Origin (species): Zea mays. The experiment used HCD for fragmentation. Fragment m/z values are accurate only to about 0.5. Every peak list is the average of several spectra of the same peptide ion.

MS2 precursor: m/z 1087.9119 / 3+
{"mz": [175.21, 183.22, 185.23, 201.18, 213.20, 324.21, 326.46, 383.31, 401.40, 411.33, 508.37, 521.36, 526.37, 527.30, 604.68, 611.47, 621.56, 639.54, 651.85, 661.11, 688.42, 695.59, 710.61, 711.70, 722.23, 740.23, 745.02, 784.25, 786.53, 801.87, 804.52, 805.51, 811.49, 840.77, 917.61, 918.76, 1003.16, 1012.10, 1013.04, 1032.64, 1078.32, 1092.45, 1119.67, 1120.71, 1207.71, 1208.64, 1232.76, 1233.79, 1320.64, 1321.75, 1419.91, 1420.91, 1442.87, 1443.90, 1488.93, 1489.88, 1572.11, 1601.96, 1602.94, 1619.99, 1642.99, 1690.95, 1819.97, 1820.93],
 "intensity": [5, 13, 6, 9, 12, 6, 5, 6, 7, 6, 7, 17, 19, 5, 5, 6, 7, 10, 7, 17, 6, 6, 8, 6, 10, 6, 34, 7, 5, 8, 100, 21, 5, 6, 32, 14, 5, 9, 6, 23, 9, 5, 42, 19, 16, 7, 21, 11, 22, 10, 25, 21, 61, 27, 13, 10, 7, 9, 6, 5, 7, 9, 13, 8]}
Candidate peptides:
- IVLAASGVDHDELVSIAEPLLSDIPSVSGTTR (confidence 0.99)
Elemental formula: C142H237N37O50 | Calculated monoisotopic mass: 3260.7140 Da | Bond coverage: 15 of 31
Annotation: {"175.21": "y1", "185.23": "a2", "213.20": "b2", "326.46": "b3", "521.36": "y5", "604.68": "b12++", "661.11": "b13++", "710.61": "b14++", "722.23": "y14++", "745.02": "b15-H2O++", "804.52": "y8", "805.51": "y8 iso1", "917.61": "y9", "918.76": "y9 iso1", "1032.64": "y10", "1119.67": "y11", "1120.71": "y11 iso1", "1207.71": "b12", "1208.64": "b12 iso1", "1232.76": "y12", "1233.79": "y12 iso1", "1320.64": "b13", "1419.91": "b14", "1420.91": "b14 iso1", "1442.87": "y14", "1443.90": "y14 iso1", "1488.93": "b15-H2O", "1489.88": "b15-H2O iso1", "1572.11": "y15", "1601.96": "b16-H2O", "1602.94": "b16-H2O iso1", "1619.99": "b16", "1642.99": "y16", "1690.95": "b17", "1819.97": "b18", "1820.93": "b18 iso1"}